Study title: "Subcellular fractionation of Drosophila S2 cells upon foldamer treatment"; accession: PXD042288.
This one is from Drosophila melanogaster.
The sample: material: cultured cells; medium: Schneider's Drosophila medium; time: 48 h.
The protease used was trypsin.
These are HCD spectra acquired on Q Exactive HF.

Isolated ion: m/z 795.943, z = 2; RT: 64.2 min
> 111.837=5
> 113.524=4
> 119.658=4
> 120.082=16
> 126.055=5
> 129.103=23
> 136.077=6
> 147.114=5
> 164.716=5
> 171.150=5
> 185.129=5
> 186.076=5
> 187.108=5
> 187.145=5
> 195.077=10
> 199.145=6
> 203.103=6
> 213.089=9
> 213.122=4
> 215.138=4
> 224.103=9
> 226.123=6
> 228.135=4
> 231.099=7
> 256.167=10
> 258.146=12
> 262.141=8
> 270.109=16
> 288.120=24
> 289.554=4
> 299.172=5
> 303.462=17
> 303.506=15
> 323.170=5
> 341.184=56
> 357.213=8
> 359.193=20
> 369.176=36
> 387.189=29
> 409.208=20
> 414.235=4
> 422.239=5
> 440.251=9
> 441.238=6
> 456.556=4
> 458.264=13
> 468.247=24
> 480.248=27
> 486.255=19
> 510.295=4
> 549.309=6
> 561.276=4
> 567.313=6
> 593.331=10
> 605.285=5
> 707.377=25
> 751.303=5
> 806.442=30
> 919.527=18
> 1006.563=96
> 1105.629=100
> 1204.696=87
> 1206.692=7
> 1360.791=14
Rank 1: ETGVVVSLVNLAFDK
Confidence: 0.99
Modifications: none | Theoretical neutral mass: 1589.8665 Da | Bond coverage: 13 of 14 | From protein: Putative hydroxypyruvate isomerase (Gip, P36951) | Observed mass: 1589.871 Da | Residues whose order the peaks leave open: E1-T2
Peak annotations: 120.082 -> immonium F | 129.103 -> y1-H2O | 147.114 -> y1 | 171.150 -> internal VV-CO | 185.129 -> internal LA | 187.108 -> internal VS | 199.145 -> internal VV | 203.103 -> a2 | 213.089 -> b2-H2O | 228.135 -> internal NL | 231.099 -> b2 | 256.167 -> internal GVV | 258.146 -> internal TGV | 262.141 -> y2 | 270.109 -> b3-H2O | 288.120 -> b3 | 299.172 -> internal NLA | 357.213 -> internal TGVV | 359.193 -> a4 | 369.176 -> b4-H2O | 387.189 -> b4 | 409.208 -> y3 | 414.235 -> internal SLVN | 458.264 -> a5 | 468.247 -> b5-H2O | 480.248 -> y4 | 486.255 -> b5 | 567.313 -> b6-H2O | 593.331 -> y5 | 707.377 -> y6 | 806.442 -> y7 | 919.527 -> y8 | 1006.563 -> y9 | 1105.629 -> y10 | 1204.696 -> y11 | 1360.791 -> y13